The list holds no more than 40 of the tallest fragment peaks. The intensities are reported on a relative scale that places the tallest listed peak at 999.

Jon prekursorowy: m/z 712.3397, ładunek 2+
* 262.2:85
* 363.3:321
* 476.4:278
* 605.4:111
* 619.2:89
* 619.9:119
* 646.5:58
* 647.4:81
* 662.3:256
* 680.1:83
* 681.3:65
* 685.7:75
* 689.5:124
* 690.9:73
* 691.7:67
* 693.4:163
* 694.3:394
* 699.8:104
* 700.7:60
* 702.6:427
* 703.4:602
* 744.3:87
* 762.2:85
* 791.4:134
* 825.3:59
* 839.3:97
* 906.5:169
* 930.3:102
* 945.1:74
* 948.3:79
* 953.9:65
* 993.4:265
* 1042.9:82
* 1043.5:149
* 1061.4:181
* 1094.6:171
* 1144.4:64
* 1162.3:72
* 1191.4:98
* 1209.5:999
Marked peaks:
262.2,y2 +SR
363.3,y3 +T
476.4,y4 +I
662.3,y5 +W
791.4,y6 +E
906.5,y7 +D
993.4,y8 +S
1094.6,y9 +T
1209.5,y10 +D
762.2,b7
948.3,b8 +W
1061.4,b9 +I
744.3,b7-H2O
930.3,b8-H2O
1043.5,b9-H2O
1144.4,b10-H2O
605.4,y10++ or a6
703.4,prec-H2O++
Matches:
* TIDTSDEWITSR - confident, 99%
Calculated monoisotopic mass: 1422.6627 Da
Error: +1.5 ppm
Residues the ladder does not order: T1-I2, S11-R12

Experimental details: The study covers Bathymodiolus thermophilus and Bathymodiolus azoricus. Recorded for this sample: material: gill tissue. Digestion enzyme: trypsin. The fragment scans are low resolution (about ±0.5 m/z).